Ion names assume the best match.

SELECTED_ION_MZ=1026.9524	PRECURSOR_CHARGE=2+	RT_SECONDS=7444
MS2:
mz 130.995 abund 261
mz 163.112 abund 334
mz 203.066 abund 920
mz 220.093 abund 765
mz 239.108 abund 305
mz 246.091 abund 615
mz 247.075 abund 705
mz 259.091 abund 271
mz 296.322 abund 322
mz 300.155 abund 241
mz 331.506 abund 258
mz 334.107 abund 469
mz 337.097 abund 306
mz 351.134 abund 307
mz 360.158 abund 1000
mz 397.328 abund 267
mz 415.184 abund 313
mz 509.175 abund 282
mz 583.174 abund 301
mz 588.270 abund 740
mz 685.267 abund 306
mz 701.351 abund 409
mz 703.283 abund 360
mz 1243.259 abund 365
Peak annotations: 203.07 (y2-NH3) | 220.09 (y2) | 246.09 (internal MN) | 247.08 (b2) | 300.16 (internal IDA) | 334.11 (y3-NH3) | 351.13 (y3) | 360.16 (b3) | 415.18 (internal DAEV) | 588.27 (b5) | 701.35 (b6)
Best hit: MDLIDLEDETIDAEVMNS, 90%
Formula: C84H137N19O36S2 | Error: -0.6 ppm | Share of listed intensity explained: 62% | Bond coverage: 6 of 17 | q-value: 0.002 | Protein: Transitional endoplasmic reticulum ATPase (VCP, P55072) | Residues: 427-444 | Taxon: Homo sapiens | Observed mass: 2051.890 Da

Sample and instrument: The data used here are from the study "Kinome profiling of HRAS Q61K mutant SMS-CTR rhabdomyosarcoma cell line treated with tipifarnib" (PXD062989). Sample source (organism): Homo sapiens. Digestion: trypsin. Acquisition details: instrument Q Exactive HF, fragmentation HCD.